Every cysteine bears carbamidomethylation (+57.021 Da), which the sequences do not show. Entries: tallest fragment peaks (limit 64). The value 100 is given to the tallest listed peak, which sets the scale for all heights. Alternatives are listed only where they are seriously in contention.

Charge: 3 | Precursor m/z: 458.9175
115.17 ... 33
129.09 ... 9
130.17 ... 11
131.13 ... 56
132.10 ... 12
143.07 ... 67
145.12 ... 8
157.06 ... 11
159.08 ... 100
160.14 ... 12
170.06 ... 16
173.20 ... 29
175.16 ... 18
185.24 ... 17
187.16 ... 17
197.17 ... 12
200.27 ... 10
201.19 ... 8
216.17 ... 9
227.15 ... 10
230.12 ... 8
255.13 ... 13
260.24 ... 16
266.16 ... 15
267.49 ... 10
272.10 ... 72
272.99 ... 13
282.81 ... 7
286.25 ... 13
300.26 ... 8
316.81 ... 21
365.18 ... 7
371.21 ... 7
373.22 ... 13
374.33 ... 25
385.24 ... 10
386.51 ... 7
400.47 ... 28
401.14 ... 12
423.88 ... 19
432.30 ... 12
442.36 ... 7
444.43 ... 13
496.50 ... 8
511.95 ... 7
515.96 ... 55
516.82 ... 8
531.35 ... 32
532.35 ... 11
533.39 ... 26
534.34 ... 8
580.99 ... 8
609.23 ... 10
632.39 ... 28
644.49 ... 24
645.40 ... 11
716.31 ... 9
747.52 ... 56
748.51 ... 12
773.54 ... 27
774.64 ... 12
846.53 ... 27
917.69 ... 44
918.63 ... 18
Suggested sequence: SAWIAVDVTKER
Confidence: 0.99
Other candidates: none
Formula: C61H99N17O19 | Theoretical neutral mass: 1373.7303 Da | Error: +0.3 ppm | Explained intensity: 38% | Bonds covered: 10 of 11 | From protein: Uncharacterized protein (BK022_05800, A0A1S1P321) | Protein positions: 10-21 | Protein's organism: Methylorubrum extorquens | Observed mass: 1373.731 Da | Order not fixed by the main ion series: K10-E11
Peak assignments: 131.13 -> a2; 175.16 -> y1; 286.25 -> y2-18; 316.81 -> y5^2+; 365.18 -> y6-18^2+; 374.33 -> y6^2+; 423.88 -> y7^2+; 432.30 -> y3; 515.96 -> y9^2+; 533.39 -> y4; 534.34 -> y4 isotope; 609.23 -> y10^2+; 632.39 -> y5; 644.49 -> y11^2+; 747.52 -> y6; 748.51 -> y6 isotope; 846.53 -> y7; 917.69 -> y8; 918.63 -> y8 isotope

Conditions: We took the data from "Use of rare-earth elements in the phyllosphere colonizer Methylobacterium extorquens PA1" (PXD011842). The sample comes from Methylorubrum extorquens PA1. Cells lysed in 8 M urea by sonication, reduced with TCEP, alkylated with iodoacetamide, trypsin-digested, C18-desalted; nanoLC on a 50 cm EASY-Spray C18 column, Orbitrap Fusion DDA top-speed with HCD and ion-trap MS2. Sample conditions: strain: PA1; material: bacterial cells; setting: in planta (Arabidopsis thaliana phyllosphere). Protein cleavage by trypsin. Data were collected with HCD fragmentation on Orbitrap Fusion. Fragment masses are of low resolution, good to about 0.5 m/z.